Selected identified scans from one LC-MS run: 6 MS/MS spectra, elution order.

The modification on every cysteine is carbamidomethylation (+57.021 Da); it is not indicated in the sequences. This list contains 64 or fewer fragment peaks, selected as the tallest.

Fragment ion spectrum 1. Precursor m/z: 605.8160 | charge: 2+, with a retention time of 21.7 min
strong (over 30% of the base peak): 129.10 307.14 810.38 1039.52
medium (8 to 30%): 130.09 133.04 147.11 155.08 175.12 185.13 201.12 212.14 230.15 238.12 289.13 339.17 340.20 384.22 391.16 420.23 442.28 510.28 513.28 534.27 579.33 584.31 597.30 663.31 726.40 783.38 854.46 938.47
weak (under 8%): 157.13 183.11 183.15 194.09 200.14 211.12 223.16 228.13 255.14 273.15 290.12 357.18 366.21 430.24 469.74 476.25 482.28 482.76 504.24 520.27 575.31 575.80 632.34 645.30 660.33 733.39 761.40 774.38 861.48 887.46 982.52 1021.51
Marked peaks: 147.11 is y1 | 307.14 is y2 | 420.23 is y3 | 534.27 is y4 | 663.31 is y5 | 810.38 is y6 | 938.47 is y7 | 469.74 is y7++ | 1039.52 is y8 | 520.27 is y8++ | 273.15 is b2 | 129.10 is y1-H2O | 130.09 is y1-NH3 | 289.13 is y2-H2O | 290.12 is y2-NH3 | 645.30 is y5-H2O | 1021.51 is y8-H2O | 255.14 is b2-H2O | 384.22 is b3-NH3 | 660.33 is b5-NH3 | 774.38 is b6-NH3 | 887.46 is b7-NH3 | 597.30 is prec-NH3++ | 200.14 is internal-NL-CO | 212.14 is internal-TK-H2O | 228.13 is internal-NL | 230.15 is internal-TK | 339.17 is internal-ENL-H2O | 357.18 is internal-ENL | 391.16 is internal-FEN | 504.24 is internal-FENL | 133.04 is imm. C(cam)
Putative IDs:
- [Carbamyl]-KTKFENLCK, near certain, 99%
PTMs: carbamylation on the N-terminus; Calculated monoisotopic mass: 1209.6176 Da

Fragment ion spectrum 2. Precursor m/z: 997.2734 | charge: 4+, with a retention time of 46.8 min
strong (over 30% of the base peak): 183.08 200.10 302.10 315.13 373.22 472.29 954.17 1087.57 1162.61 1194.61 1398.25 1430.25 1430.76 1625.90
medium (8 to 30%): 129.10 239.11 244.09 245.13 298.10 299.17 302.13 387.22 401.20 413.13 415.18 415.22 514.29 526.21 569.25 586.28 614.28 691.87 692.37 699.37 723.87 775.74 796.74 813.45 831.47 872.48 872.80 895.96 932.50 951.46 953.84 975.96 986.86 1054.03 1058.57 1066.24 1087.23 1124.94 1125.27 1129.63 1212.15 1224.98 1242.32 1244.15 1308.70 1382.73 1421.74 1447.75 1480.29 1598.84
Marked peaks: 723.87 is y13++ | 895.96 is y16++ | 1194.61 is y22++ | 796.74 is y22+++ | 1244.15 is y23++ | 1430.25 is y26++ | 953.84 is y26+++ | 986.86 is y27+++ | 1087.23 is y30+++ | 1124.94 is y31+++ | 1162.61 is y32+++ | 200.10 is b2 | 315.13 is b3 | 614.28 is b6 | 1598.84 is b15 | 129.10 is y1-H2O | 1382.73 is y13-CH4SO | 691.87 is y13-CH4SO++ | 1212.15 is y23-CH4SO++ | 1398.25 is y26-CH4SO++ | 1421.74 is y26-NH3++ | 183.08 is b2-NH3 | 298.10 is b3-NH3 | 932.50 is b18-NH3++ | 586.28 is a6 | 302.10 is internal-DEG | 302.13 is internal-SDV | 373.22 is internal-PFK | 401.20 is internal-SDVV | 415.18 is internal-DEGL | 415.22 is internal-LSDV | 472.29 is internal-VPFK | 692.37 is y13-CH4SO++ isotope | 954.17 is y26+++ isotope | 1087.57 is y30+++ isotope | 1125.27 is y31+++ isotope | 1430.76 is y26++ isotope
Putative IDs:
- AQDEGLLSDVVPFKVPGKDTVTKDNGIRPSSLEQM[Oxidation]AK, very likely, 90%
PTMs: oxidation on M35; Calculated monoisotopic mass: 3985.0466 Da; Taxon: Homo sapiens

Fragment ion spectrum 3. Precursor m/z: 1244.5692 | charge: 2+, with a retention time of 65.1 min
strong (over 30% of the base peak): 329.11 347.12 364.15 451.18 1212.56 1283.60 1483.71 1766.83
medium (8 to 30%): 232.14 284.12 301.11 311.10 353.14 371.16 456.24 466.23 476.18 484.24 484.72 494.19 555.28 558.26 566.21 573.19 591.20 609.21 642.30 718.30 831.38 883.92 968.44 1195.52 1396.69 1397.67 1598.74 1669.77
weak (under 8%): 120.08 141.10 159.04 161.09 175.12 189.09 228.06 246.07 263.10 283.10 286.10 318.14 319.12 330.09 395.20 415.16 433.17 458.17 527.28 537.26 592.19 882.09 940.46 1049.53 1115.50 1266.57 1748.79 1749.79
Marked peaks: 175.12 is y1 | 232.14 is y2 | 395.20 is y3 | 558.26 is y4 | 718.30 is y5 | 831.38 is y6 | 968.44 is y7 | 1115.50 is y8 | 1212.56 is y9 | 1283.60 is y10 | 642.30 is y10++ | 1396.69 is y11 | 1483.71 is y12 | 1598.74 is y13 | 1669.77 is y14 | 1766.83 is y15 | 883.92 is y15++ | 940.46 is y16++ | 159.04 is b1 | 246.07 is b2 | 347.12 is b3 | 494.19 is b4 | 609.21 is b5 | 1195.52 is y9-NH3 | 1266.57 is y10-NH3 | 1749.79 is y15-NH3 | 228.06 is b2-H2O | 329.11 is b3-H2O | 476.18 is b4-H2O | 591.20 is b5-H2O | 319.12 is a3 | 161.09 is internal-ST-CO | 189.09 is internal-ST | 263.10 is internal-FD | 284.12 is internal-PAD | 364.15 is internal-TFD | 371.16 is internal-PADS | 451.18 is internal-STFD | 484.24 is internal-PADSI | 555.28 is internal-PADSIA | 120.08 is imm. F
Putative IDs:
- [Carbamyl]-DSTFDLPADSIAPFHICYYGR, near certain, 99%
PTMs: carbamylation on the N-terminus; Calculated monoisotopic mass: 2487.1165 Da; Taxon: Homo sapiens

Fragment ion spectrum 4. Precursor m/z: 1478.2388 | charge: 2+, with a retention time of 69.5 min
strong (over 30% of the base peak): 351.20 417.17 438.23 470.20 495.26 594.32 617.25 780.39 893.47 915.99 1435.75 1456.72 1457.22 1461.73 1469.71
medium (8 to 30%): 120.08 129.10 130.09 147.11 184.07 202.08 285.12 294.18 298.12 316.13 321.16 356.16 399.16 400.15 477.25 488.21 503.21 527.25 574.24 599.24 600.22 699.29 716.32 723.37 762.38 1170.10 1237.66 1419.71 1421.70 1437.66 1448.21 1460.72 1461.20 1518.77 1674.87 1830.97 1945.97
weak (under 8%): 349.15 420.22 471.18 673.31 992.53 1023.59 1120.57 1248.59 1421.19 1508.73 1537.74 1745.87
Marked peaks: 147.11 is y1 | 294.18 is y2 | 351.20 is y3 | 438.23 is y4 | 495.26 is y5 | 594.32 is y6 | 723.37 is y7 | 780.39 is y8 | 893.47 is y9 | 992.53 is y10 | 1419.71 is y14 | 1518.77 is y15 | 1674.87 is y16 | 1830.97 is y18 | 915.99 is y18++ | 1120.57 is y21++ | 1170.10 is y22++ | 1421.19 is y27++ | 202.08 is b2 | 316.13 is b3 | 417.17 is b4 | 488.21 is b5 | 617.25 is b6 | 716.32 is b7 | 1437.66 is b13 | 129.10 is y1-H2O | 130.09 is y1-NH3 | 420.22 is y4-H2O | 477.25 is y5-H2O | 762.38 is y8-H2O | 184.07 is b2-H2O | 298.12 is b3-H2O | 399.16 is b4-H2O | 400.15 is b4-NH3 | 470.20 is b5-H2O | 471.18 is b5-NH3 | 599.24 is b6-H2O | 600.22 is b6-NH3 | 699.29 is b7-NH3 | 1469.71 is prec-NH3++ | 349.15 is internal-GSGF | 527.25 is internal-PSENV | 120.08 is imm. F | 1421.70 is y27++ isotope
Putative IDs:
- [Carbamyl]-ASNTAEVFFDGVRVPSENVLGEVGSGFK, near certain, 99%
PTMs: carbamylation on the N-terminus; Calculated monoisotopic mass: 2954.4410 Da; Taxon: Homo sapiens

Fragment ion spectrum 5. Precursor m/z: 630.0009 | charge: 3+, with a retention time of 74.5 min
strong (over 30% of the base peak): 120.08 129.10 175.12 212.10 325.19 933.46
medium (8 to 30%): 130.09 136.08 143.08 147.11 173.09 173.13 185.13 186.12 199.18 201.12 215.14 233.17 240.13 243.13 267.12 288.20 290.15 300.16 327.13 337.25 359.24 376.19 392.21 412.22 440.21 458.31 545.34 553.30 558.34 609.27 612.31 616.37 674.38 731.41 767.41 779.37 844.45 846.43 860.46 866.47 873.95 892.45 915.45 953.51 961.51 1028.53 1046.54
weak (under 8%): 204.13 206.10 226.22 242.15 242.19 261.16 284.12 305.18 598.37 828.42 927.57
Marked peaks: 175.12 is y1 | 288.20 is y2 | 359.24 is y3 | 458.31 is y4 | 616.37 is y6 | 731.41 is y7 | 846.43 is y8 | 933.46 is y9 | 1046.54 is y10 | 143.08 is b1 | 290.15 is b2 | 598.37 is y6-H2O | 828.42 is y8-H2O | 915.45 is y9-H2O | 1028.53 is y10-H2O | 325.19 is internal-PNI | 327.13 is internal-DPN | 376.19 is internal-FLD | 440.21 is internal-LDPN | 120.08 is imm. F
Putative IDs:
- [Carbamyl]-VFLDPNILSDDGTVALR, near certain, 99%
PTMs: carbamylation on the N-terminus; Calculated monoisotopic mass: 1886.9738 Da; Taxon: Homo sapiens

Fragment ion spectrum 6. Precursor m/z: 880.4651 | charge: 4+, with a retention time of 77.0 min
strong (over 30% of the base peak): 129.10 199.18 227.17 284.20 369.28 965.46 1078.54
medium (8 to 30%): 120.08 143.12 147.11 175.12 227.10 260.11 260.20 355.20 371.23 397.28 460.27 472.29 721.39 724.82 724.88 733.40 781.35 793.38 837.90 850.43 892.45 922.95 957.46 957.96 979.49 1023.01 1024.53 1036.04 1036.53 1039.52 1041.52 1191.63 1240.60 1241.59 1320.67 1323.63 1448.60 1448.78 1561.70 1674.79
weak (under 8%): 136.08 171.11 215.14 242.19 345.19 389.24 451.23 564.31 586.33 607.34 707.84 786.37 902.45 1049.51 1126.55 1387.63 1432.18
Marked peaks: 147.11 is y1 | 260.20 is y2 | 389.24 is y3 | 460.27 is y4 | 607.34 is y5 | 721.39 is y6 | 850.43 is y7 | 965.46 is y8 | 1078.54 is y9 | 1191.63 is y10 | 1320.67 is y11 | 724.88 is y12++ | 1041.52 is y26+++ | 227.17 is b2 | 284.20 is b3 | 397.28 is b4 | 922.95 is b16++ | 979.49 is b17++ | 1036.04 is b18++ | 129.10 is y1-H2O | 242.19 is y2-H2O | 371.23 is y3-H2O | 199.18 is a2 | 369.28 is a4 | 143.12 is internal-IG-CO | 171.11 is internal-IG | 227.10 is internal-PE | 355.20 is internal-PEK | 120.08 is imm. F | 136.08 is imm. Y | 1036.53 is b18++ isotope
Putative IDs:
- LIGIPEKESYENRAEDIIKEIIDENFAELK, near certain, 99%
PTMs: none; Calculated monoisotopic mass: 3517.8192 Da; Taxon: Homo sapiens

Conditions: The sample was taken from Homo sapiens. Conditions of this sample: clinical group: histologically normal; time: fetal; material: testis; extract: basic reversed-phase peptide fractionation; method: basic reversed-phase fractionation, LTQ Orbitrap Elite; fraction: 25. Enzyme used for proteolysis: trypsin. The peptide ions were fragmented by HCD.